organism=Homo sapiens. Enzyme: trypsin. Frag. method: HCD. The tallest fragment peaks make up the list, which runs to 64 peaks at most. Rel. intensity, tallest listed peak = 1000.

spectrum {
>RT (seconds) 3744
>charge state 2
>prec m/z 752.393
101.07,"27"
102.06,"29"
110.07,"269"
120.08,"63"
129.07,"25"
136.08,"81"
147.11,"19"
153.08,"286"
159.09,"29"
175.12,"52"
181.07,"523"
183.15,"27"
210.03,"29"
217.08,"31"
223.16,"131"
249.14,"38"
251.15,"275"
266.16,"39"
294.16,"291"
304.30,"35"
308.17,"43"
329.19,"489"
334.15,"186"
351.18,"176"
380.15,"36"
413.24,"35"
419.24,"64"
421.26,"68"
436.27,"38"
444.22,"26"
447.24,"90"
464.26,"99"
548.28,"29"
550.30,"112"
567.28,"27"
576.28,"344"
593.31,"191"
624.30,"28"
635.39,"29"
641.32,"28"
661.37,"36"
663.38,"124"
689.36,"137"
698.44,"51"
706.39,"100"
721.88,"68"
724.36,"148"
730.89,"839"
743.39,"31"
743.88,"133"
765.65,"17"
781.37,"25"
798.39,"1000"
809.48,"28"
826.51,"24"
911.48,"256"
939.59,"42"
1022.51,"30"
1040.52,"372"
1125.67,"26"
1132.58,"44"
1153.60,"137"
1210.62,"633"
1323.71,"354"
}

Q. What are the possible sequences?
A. [Carbamyl]-HLGLEIPAWDGPR
Est. probability: 0.99

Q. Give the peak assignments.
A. 102.06 imm E, 110.07 imm H, 153.08 a1, 159.09 imm W, 175.12 y1, 181.07 b1, 266.16 a2, 294.16 b2, 329.19 y3, 351.18 b3, 413.24 internal-LGLE, 436.27 a4, 444.22 y4, 447.24 y8-H2O(2+), 464.26 b4, 593.31 b5, 706.39 b6, 743.39 precursor-H2O(2+), 743.88 precursor-NH3(2+), 781.37 y7-NH3, 798.39 y7, 911.48 y8, 1022.51 y9-H2O, 1040.52 y9, 1153.60 y10, 1210.62 y11, 1323.71 y12

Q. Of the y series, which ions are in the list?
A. y1, y3, y4, y7, y8, y9, y10, y11 and y12.

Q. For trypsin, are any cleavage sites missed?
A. Zero.

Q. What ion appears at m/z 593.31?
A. The signal at m/z 593.31 corresponds to b5, namely the first 5 residues (HLGLE), charge 1+.

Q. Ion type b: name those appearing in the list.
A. b1, b2, b3, b4, b5 and b6.